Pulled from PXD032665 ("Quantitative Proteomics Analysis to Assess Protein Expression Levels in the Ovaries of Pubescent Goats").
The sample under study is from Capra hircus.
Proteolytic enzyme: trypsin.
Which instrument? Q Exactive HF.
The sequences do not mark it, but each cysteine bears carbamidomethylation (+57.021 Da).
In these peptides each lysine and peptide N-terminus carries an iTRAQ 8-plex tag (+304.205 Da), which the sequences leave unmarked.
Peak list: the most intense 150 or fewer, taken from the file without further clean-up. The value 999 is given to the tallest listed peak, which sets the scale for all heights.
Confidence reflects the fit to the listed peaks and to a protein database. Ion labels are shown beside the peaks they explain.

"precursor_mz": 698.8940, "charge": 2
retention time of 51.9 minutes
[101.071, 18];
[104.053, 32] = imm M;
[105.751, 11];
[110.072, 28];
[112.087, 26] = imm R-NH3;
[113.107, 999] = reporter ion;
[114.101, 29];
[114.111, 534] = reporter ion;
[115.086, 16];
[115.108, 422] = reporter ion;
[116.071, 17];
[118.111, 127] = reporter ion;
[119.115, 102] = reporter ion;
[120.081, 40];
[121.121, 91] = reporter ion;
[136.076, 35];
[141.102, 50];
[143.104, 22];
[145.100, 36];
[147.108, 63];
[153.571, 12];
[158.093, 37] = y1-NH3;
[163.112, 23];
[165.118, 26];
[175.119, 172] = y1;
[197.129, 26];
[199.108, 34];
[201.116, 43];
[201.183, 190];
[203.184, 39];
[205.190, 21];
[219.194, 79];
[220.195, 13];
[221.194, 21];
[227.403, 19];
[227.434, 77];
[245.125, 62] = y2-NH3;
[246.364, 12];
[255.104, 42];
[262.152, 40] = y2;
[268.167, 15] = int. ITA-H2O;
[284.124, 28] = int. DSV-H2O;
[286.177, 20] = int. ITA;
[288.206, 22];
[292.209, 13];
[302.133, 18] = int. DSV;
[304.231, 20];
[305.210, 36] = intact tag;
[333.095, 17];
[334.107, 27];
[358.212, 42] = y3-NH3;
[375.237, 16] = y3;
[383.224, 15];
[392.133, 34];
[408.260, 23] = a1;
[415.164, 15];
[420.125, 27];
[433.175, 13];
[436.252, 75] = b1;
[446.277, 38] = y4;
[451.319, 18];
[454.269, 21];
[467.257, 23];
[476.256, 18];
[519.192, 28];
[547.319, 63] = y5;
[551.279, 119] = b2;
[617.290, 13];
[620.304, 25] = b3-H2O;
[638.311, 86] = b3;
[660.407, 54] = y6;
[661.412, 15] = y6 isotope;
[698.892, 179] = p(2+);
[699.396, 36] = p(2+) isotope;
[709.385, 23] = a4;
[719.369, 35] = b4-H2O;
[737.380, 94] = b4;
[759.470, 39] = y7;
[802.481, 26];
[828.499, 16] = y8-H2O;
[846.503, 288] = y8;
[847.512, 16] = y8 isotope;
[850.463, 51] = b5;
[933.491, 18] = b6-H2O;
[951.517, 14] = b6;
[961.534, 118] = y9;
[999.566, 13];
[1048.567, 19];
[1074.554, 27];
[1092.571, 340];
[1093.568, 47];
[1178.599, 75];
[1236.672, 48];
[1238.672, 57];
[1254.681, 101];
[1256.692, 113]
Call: MDSVITALSR, probability 0.99
Modifications: only the fixed ones
Chemical formula: C52[13C]7H105N16[15N]O19S
Calculated monoisotopic mass: 1395.7699 Da
Precursor error: +2.6 ppm
Matched intensity: 66%
Backbone bonds with an ion: 9 of 9
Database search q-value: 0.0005
Residues the ladder does not order: none